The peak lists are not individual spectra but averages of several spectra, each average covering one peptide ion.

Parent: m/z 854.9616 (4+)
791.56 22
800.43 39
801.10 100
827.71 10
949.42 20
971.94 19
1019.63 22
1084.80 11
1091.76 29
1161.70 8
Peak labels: y7+ = 791.56, b15+++ = 800.43
Suggested sequence: [+304.2054]-QIELK[+304.2054]PGFLMEHDHDVGAVVVGFDR
Est. probability: 0.60
Lower-ranked matches: none

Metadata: The origin of the sample is Arabidopsis thaliana. Method used for fragmentation: CID. Low-resolution MS/MS; allow 0.5 m/z on fragment masses.